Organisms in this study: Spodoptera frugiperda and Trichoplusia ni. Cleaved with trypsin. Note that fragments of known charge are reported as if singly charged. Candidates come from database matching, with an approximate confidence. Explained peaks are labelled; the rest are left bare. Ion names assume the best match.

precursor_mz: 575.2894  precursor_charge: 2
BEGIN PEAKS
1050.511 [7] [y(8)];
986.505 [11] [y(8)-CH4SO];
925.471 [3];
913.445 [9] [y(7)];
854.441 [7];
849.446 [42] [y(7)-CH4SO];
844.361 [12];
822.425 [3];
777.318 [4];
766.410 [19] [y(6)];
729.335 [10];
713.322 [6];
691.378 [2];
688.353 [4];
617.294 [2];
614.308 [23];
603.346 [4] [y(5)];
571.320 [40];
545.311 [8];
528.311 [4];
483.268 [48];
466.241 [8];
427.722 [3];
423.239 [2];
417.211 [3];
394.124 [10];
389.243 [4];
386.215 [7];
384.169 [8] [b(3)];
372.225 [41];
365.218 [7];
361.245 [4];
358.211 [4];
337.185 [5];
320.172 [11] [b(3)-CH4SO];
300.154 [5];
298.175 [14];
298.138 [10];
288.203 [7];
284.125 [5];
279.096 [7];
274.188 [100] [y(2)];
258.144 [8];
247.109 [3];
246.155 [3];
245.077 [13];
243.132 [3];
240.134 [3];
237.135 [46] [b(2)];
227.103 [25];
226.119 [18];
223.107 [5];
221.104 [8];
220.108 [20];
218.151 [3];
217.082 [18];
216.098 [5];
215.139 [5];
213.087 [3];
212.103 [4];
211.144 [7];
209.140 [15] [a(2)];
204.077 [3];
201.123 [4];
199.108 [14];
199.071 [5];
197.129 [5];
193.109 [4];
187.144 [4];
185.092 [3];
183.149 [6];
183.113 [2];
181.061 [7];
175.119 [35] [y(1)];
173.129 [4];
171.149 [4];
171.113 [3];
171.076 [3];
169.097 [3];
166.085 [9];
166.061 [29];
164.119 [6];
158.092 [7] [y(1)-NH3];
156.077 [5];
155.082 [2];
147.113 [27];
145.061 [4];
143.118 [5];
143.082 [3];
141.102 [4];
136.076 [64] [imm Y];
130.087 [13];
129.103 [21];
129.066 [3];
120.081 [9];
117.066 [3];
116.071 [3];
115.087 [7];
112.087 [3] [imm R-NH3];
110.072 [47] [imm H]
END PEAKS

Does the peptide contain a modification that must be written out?
Yes, report oxidation on M3.

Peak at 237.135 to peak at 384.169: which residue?
The residue mass of methionine (M) with oxidation is 147.035, which matches the gap of 147.034.

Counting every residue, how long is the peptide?
Length: 9 residues.

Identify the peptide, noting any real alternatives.
VHM[Oxidation]YTLDVR (confidence 99%)

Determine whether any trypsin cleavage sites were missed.
No site was missed.

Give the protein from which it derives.
Actin-interacting protein 1 (LOC118277804, A0A9R0EYT5, Spodoptera frugiperda), residues 469 to 477; it is shared, with other genes numbering 1.

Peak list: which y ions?
y1, y2, y5, y6, y7 and y8.